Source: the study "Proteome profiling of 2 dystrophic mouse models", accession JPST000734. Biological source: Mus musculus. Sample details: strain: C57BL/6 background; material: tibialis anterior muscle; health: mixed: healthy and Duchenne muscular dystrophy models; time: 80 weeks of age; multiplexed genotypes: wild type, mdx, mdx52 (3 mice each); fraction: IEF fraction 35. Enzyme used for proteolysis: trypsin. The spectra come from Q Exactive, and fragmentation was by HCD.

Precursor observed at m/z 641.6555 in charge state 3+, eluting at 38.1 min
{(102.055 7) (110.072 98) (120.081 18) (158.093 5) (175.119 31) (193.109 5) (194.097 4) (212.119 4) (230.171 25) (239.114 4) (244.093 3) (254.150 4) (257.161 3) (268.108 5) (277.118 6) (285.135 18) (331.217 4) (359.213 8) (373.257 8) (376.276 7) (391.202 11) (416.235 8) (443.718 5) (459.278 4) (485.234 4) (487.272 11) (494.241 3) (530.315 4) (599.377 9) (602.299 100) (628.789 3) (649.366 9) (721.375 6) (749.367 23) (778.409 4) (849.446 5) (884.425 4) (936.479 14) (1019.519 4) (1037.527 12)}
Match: (tmt)-EGADFHTSAEFEVVR
Probability: 99%
Alternatives: none close
Formula: C82[13C]4H128N21[15N]O28
Mass error: +3.8 ppm
Bond coverage: 12 of 14
Taxon: Mus musculus
Measured neutral mass: 1921.945 Da
Order not fixed by the main ion series: F11-E12
What each peak is:
b4: 602.30
imm. H: 110.07
y1: 175.12
cleaved tag: 230.17
b5: 749.37
imm. F: 120.08
internal FH: 285.14
y8: 936.48
y9: 1037.53
b3: 487.27
y5: 649.37
y3: 373.26
b2: 416.24
b1: 359.21
imm. E: 102.06
internal EF: 277.12
a5: 721.38
y1-17: 158.09
b6^2: 443.72
y7: 849.45
a3: 459.28
a1: 331.22
b7-18^2: 485.23
y9-18: 1019.52
y6: 778.41
internal HT: 239.11
y2-17: 257.16
b10-18^2: 628.79
b7^2: 494.24
internal GAD: 244.09